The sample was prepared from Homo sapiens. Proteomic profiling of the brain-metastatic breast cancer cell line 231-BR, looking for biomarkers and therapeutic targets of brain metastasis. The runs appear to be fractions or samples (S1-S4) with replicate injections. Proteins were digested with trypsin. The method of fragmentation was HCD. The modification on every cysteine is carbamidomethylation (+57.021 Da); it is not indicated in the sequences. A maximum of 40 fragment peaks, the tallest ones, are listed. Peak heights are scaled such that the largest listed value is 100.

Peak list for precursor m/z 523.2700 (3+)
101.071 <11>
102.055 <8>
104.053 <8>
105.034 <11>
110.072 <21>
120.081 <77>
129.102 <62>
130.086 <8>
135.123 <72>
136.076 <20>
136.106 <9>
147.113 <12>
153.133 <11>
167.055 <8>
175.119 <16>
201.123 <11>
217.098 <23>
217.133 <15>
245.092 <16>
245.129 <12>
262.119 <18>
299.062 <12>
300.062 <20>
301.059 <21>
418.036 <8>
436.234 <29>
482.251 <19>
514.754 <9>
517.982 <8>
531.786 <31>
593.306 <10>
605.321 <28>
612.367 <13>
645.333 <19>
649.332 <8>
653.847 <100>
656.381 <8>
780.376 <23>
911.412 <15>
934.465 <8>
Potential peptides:
#1 FNPFVTSDRSKNR (90%)
Mods: none
Chemical formula: C68H106N22O21
Error: -1.3 ppm
Explained intensity: 42%
Labelled peaks:
| m/z | ion |
|---|---|
| 120.081 | Imm-F |
| 175.119 | y1 |
| 245.092 | b2-17 |
| 262.119 | b2 |
| 436.234 | y11^3+ |
| 482.251 | y8^2+ |
| 531.786 | y9^2+ |
| 605.321 | y10^2+ |
| 645.333 | y11-17^2+ |
| 653.847 | y11^2+ |